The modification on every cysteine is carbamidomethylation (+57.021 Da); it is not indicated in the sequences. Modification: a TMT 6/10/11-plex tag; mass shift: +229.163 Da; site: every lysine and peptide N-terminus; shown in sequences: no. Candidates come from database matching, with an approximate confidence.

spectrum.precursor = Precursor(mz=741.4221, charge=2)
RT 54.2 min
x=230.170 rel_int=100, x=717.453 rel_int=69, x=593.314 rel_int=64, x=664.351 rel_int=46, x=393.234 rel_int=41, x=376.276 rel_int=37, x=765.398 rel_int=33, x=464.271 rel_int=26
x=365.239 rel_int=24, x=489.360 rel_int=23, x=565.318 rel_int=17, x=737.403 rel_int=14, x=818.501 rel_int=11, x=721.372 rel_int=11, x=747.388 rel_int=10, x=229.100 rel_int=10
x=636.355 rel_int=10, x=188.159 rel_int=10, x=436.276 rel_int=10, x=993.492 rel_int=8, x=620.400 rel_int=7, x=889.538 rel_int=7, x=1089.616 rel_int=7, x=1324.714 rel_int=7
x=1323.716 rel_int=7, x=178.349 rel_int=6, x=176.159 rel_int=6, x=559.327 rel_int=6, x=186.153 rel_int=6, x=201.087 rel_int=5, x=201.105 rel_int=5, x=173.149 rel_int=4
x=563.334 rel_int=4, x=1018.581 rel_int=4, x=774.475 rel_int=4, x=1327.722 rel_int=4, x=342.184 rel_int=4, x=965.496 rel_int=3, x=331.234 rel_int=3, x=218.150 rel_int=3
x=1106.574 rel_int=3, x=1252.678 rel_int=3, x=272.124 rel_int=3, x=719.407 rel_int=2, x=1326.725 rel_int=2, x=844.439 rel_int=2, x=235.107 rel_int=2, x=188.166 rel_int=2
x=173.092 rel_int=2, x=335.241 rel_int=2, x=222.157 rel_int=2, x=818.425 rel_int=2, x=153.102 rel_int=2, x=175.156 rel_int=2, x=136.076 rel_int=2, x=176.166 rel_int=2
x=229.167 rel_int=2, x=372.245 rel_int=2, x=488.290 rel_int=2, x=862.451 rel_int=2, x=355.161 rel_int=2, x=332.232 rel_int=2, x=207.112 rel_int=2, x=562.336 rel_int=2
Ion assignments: y1+ +K (376.28); y2+ +L (489.36); y3+ +M (620.40); y4+ +P (717.45); y5+ +T (818.50); y6+ +A (889.54); y7+ +E (1018.58); y8+ +A (1089.62); b1+ +Y (393.23); b2+ +A (464.27); b3+ +E (593.31); b4+ +A (664.35); b5+ +T (765.40); b6+ +P (862.45); b7+ +M (993.49); b8+ +L (1106.57); b5-H2O+ (747.39); b6-H2O+ (844.44); a1+ (365.24); a2+ (436.28); a3+ (565.32); a4+ (636.36); a5+ (737.40); a7+ (965.50); internal AT (173.09); internal AE (201.09); internal PM-CO (201.11); internal PM (229.10); internal AEA (272.12); internal PML (342.18); immonium Y (136.08); cleaved tag (230.17)
Possible peptides:
* YAEATPMLK, probability 99%
Theoretical neutral mass: 1480.8365 Da
Error: -4.6 ppm
Cleavages seen: 8 of 8
Neutral mass: 1480.830 Da
Stretches of unproven order: none

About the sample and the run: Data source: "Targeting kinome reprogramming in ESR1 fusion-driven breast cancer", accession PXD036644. The study covers Homo sapiens and Mus musculus. Conditions of this sample: material: patient-derived xenograft tumor; clinical group: ER-positive breast cancer; fraction: 05. Enzyme used for proteolysis: trypsin. For these measurements the instrument was LTQ Orbitrap and fragmentation was done by HCD.